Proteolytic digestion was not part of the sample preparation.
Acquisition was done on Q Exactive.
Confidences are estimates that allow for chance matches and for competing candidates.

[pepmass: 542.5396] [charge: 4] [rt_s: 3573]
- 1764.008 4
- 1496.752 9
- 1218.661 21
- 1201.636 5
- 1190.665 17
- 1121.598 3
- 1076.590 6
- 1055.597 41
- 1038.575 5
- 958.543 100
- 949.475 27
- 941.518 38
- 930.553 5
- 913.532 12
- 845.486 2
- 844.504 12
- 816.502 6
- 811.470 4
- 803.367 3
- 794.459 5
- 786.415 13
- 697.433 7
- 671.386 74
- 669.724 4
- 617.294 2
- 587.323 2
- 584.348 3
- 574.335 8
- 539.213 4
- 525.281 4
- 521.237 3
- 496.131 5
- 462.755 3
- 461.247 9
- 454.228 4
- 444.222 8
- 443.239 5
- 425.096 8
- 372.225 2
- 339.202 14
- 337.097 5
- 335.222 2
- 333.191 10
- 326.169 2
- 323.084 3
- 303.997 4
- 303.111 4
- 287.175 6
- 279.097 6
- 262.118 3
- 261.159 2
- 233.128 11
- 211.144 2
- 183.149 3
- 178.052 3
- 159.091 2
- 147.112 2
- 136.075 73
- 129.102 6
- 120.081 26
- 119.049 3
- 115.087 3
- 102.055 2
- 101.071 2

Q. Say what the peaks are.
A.
  147.11 y1 +K
  333.19 y2 +W
  461.25 y3 +Q
  574.34 y4 +L
  671.39 y5 +P
  786.42 y6 +D
  949.48 y7 +Y
  584.35 b5
  697.43 b6 +L
  844.50 b7 +F
  958.54 b8 +N
  1055.60 b9 +P
  1218.66 b10 +Y
  1496.75 b12 +YD
  129.10 y1-18
  443.24 y3-18
  444.22 y3-17
  941.52 b8-17
  1038.58 b9-17
  1201.64 b10-17
  816.50 a7
  930.55 a8
  1190.67 a10
  183.15 internal PL-28
  211.14 internal PL
  261.16 internal LF
  262.12 internal FN
  279.10 internal YD
  326.17 internal DPL
  339.20 internal PLQ
  454.23 internal DPLQ
  525.28 internal PLQW
  539.21 internal PYYD
  101.07 imm(Q)
  102.06 imm(E)
  120.08 imm(F)
  136.08 imm(Y)
  159.09 imm(W)

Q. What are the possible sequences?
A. KRLGELFNPYYDPLQWK - 99%

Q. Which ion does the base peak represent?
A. You are looking at b8 at m/z 958.543, which corresponds to the first 8 residues (KRLGELFN), charge 1+.

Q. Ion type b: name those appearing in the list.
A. b5, b6, b7, b8, b9, b10 and b12.

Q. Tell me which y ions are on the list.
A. y1, y2, y3, y4, y5, y6 and y7.

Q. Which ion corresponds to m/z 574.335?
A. m/z 574.335 is labelled y4, which refers to the last 4 residues (LQWK), charge 1+.